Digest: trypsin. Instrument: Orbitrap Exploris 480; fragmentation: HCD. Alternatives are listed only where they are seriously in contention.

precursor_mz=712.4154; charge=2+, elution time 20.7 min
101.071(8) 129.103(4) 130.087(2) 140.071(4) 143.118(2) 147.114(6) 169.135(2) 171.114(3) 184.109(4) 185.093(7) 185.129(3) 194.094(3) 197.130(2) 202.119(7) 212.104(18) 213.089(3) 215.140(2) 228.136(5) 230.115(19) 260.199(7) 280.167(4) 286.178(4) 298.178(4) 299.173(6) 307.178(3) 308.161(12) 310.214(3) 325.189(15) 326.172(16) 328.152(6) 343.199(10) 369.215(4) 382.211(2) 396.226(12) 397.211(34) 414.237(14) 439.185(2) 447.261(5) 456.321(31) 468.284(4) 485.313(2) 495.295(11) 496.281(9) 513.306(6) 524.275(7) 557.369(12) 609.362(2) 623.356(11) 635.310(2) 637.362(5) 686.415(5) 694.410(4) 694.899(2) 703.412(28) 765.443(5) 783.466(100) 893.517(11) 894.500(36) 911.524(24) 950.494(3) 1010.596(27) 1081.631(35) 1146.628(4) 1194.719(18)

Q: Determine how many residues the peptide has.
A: Number of residues: 13.

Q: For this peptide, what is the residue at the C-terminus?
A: The residue is lysine (K).

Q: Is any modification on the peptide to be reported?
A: Modifications to report: none.

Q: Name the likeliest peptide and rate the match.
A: QTIAVQPETPVLK
Est. probability: 0.99

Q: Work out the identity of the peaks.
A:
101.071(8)[a1] 129.103(4)[y1-H2O] 130.087(2)[y1-NH3] 140.071(4)[unassigned] 143.118(2)[int(AV-CO)] 147.114(6)[y1] 169.135(2)[int(PV-CO)] 171.114(3)[int(AV)] 184.109(4)[unassigned] 185.093(7)[unassigned] 185.129(3)[int(IA)] 194.094(3)[unassigned] 197.130(2)[int(PV)] 202.119(7)[a2] 212.104(18)[b2-H2O] 213.089(3)[b2-NH3] 215.140(2)[int(TI)] 228.136(5)[int(VQ)] 230.115(19)[b2] 260.199(7)[y2] 280.167(4)[int(TPV-H2O)] 286.178(4)[int(TIA)] 298.178(4)[int(TPV)] 299.173(6)[int(AVQ)] 307.178(3)[unassigned] 308.161(12)[unassigned] 310.214(3)[int(PVL)] 325.189(15)[b3-H2O] 326.172(16)[b3-NH3] 328.152(6)[int(PET)] 343.199(10)[b3] 369.215(4)[unassigned] 382.211(2)[unassigned] 396.226(12)[b4-H2O] 397.211(34)[b4-NH3] 414.237(14)[b4] 439.185(2)[unassigned] 447.261(5)[y8-H2O++] 456.321(31)[y4] 468.284(4)[unassigned] 485.313(2)[a5] 495.295(11)[b5-H2O] 496.281(9)[b5-NH3] 513.306(6)[b5] 524.275(7)[int(PETPV)] 557.369(12)[y5] 609.362(2)[unassigned] 623.356(11)[b6-H2O] 635.310(2)[unassigned] 637.362(5)[int(PETPVL)] 686.415(5)[y6] 694.410(4)[unassigned] 694.899(2)[unassigned] 703.412(28)[parent-H2O++] 765.443(5)[unassigned] 783.466(100)[y7] 893.517(11)[y8-H2O] 894.500(36)[y8-NH3] 911.524(24)[y8] 950.494(3)[b9-H2O] 1010.596(27)[y9] 1081.631(35)[y10] 1146.628(4)[b11-H2O] 1194.719(18)[y11]

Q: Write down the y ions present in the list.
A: y1, y2, y4, y5, y6, y7, y8, y9, y10 and y11.

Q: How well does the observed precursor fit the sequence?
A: The error is +5.6 ppm relative to the theoretical m/z of 712.4114.

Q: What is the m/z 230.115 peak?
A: The annotation at m/z 230.115 is b2, which stands for the first 2 residues (QT), charge 1+.